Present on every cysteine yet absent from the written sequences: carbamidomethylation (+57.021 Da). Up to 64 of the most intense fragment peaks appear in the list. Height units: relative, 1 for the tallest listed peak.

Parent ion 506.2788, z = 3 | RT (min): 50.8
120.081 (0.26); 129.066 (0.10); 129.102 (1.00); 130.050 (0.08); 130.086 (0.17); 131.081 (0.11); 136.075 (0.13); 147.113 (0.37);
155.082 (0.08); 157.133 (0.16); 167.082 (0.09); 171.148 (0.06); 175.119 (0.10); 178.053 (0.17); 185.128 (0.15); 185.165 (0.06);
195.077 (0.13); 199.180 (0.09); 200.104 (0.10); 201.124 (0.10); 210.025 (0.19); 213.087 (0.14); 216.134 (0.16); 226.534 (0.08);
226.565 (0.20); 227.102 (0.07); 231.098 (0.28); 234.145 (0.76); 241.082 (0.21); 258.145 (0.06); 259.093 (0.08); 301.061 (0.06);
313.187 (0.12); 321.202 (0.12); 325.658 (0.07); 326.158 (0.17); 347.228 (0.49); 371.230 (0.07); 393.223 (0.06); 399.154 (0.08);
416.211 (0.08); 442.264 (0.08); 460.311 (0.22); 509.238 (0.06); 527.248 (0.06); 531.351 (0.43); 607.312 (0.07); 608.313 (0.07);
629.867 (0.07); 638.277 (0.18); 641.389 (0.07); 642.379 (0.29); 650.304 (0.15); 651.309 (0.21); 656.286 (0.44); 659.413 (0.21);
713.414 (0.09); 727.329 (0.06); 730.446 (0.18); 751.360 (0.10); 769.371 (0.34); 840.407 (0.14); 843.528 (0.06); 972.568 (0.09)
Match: EEGTKELAQAIISK
Confidence: 99%
Mass error: +0.1 ppm
Intensity explained: 68%
From protein: Methyl-accepting chemotaxis protein (Ferpe_0367, H9UAG4)
Position in protein: 223-236
Species: Fervidobacterium pennivorans
Precursor neutral mass: 1515.815 Da
Fragment matches: {"129.102": "y1-18", "130.086": "y1-17", "147.113": "y1", "157.133": "int. LA-28", "185.128": "int. LA", "200.104": "int. AQ", "201.124": "int. IS", "216.134": "y2-18", "231.098": "a2", "234.145": "y2", "241.082": "b2-18", "258.145": "int. KE", "259.093": "b2", "313.187": "int. LAQ", "321.202": "y6-18(2+)", "347.228": "y3", "371.230": "int. KEL", "399.154": "b4-18", "416.211": "int. EGTK", "442.264": "int. KELA", "460.311": "y4", "527.248": "b5-18", "531.351": "y5", "629.867": "y12(2+)", "642.379": "y6-17", "656.286": "b6-18", "659.413": "y6", "713.414": "y7-17", "730.446": "y7", "769.371": "b7-18", "840.407": "b8-18", "843.528": "y8", "972.568": "y9"}

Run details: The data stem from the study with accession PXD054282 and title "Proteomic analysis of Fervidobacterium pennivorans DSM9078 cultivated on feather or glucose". Sample species: Fervidobacterium pennivorans DSM 9078. Experimental condition: strain: DSM 9078; genome: CP003260. The protein sample was treated with trypsin for digestion. Tandem mass spectra were obtained on Orbitrap Exploris 480.